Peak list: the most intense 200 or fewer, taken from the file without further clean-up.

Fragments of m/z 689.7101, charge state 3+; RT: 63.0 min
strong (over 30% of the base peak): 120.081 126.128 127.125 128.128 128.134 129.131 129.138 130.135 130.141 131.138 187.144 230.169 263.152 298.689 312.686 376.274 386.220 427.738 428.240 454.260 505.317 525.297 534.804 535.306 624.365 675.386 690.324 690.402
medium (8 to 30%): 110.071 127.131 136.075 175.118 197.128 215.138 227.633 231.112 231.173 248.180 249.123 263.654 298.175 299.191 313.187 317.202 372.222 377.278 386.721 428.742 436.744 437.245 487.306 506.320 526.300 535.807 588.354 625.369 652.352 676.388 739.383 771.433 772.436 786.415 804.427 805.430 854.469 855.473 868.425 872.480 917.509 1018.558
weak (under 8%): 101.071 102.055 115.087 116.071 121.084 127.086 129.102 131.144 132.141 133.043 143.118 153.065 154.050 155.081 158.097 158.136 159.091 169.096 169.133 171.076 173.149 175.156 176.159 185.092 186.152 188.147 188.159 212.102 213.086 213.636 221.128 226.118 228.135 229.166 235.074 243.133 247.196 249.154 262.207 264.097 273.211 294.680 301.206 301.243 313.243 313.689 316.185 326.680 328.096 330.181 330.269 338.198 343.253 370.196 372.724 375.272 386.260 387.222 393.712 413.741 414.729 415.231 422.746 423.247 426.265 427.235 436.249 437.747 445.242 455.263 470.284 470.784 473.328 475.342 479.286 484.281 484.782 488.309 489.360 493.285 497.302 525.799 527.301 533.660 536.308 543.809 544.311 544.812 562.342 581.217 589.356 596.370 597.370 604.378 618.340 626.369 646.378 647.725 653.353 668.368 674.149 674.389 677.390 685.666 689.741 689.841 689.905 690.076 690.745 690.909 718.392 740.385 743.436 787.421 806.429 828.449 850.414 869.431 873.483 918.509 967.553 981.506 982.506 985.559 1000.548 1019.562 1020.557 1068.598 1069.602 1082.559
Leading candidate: (tmt)-SHAVFTITIESM(ox)EK(tmt)
ID confidence: near certain, 99%
Alternative assignments: nothing close
Modified residues: a TMT 6/10/11-plex tag on the N-terminus, oxidation on M12 and a TMT 6/10/11-plex tag on K14; Elemental formula: C86[13C]8H153N19[15N]2O28S; Precursor error: -1.9 ppm; Bonds covered: 13 of 13; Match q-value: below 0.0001
Peaks accounted for: 230.169 [intact tag], 427.738 [b6-18(2+)], 128.134 [reporter ion], 376.274 [y1], 131.138 [reporter ion], 128.128 [reporter ion], 126.128 [reporter ion], 129.138 [reporter ion], 129.131 [reporter ion], 525.297 [b3], 312.686 [b4(2+)], 127.125 [reporter ion], 624.365 [b4], 130.135 [reporter ion], 130.141 [reporter ion], 428.240 [b6-18(2+) M+1], 263.152 [b3(2+)], 675.386 [y4-64], 120.081 [Imm-F], 534.804 [b8-18(2+)], 505.317 [y2], 454.260 [b2], 386.220 [b5(2+)], 187.144 [int TI-28], 535.306 [b8-18(2+) M+1], 804.427 [y5-64], 436.744 [b6(2+)], 110.071 [Imm-H], 526.300 [b3 M+1], 215.138 [int TI], 625.369 [b4 M+1], 313.187 [b4(2+) M+1], 227.633 [b2(2+)], 771.433 [b5], 377.278 [y1 M+1], 739.383 [y4], 386.721 [b5(2+) M+1], 588.354 [y3-64], 854.469 [b6-18], 437.245 [b6(2+) M+1], 676.388 [y4-64 M+1], 428.742 [b6-18(2+) M+2], 805.430 [y5-64 M+1], 506.320 [y2 M+1], 231.173 [intact tag M+1], 298.175 [int TIT-18], 1018.558 [y7-64], 263.654 [b3(2+) M+1], 535.807 [b8-18(2+) M+2], 917.509 [y6-64], 855.473 [b6-18 M+1], 772.436 [b5 M+1], 868.425 [y5], 197.128 [int TI-18], 487.306 [y2-18], 317.202 [b1], 872.480 [b6], 127.131 [reporter ion], 652.352 [y3], 249.123 [int FT], 231.112 [int FT-18], 221.128 [int FT-28], 543.809 [b8(2+)], 228.135 [b2(2+) M+1], 455.263 [b2 M+1], 497.302 [a3], 1068.598 [b8-18], 484.782 [b7-18(2+) M+1], 589.356 [y3-64 M+1], 1019.562 [y7-64 M+1], 740.385 [y4 M+1], 484.281 [b7-18(2+)], 596.370 [a4], 869.431 [y5 M+1], 1069.602 [b8-18 M+1], 1082.559 [y7], 544.311 [b8(2+) M+1], 743.436 [a5], 121.084 [Imm-F M+1], 102.055 [Imm-E], 243.133 [int IE], 873.483 [b6 M+1], 338.198 [y4-64(2+)], 918.509 [y6-64 M+1], 426.265 [a2], 536.308 [b8-18(2+) M+3], 131.144 [reporter ion], 294.680 [y3-64(2+)], 326.680 [y3(2+)], 850.414 [y5-18], 188.147 [int TI-28 M+1], 626.369 [b4 M+2], 981.506 [y6], 132.141 [reporter ion M+1], 653.353 [y3 M+1], 493.285 [b7(2+)], 235.074 [int SM(ox)], 677.390 [y4-64 M+2], 967.553 [b7-18], 985.559 [b7], 316.185 [int TIT], 527.301 [b3 M+2], 806.429 [y5-64 M+2], 982.506 [y6 M+1], 437.747 [b6(2+) M+2], 1020.557 [y7-64 M+2], 436.249 [b2-18], 313.689 [b4(2+) M+2], 370.196 [y4(2+)], 387.222 [b5(2+) M+2], 597.370 [a4 M+1], 488.309 [y2-18 M+1], 544.812 [b8(2+) M+2]

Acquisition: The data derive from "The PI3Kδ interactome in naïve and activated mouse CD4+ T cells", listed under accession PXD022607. The sample is from Mus musculus. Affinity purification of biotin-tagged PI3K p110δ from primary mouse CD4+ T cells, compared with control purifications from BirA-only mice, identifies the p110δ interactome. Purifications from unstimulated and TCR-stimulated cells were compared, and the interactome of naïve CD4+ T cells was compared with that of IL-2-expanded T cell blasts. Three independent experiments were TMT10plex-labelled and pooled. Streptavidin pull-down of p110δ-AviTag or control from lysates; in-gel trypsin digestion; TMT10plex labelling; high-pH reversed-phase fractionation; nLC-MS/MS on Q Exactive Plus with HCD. Cleavage enzyme: trypsin. Fragmentation by HCD; spectra measured on Q Exactive Plus.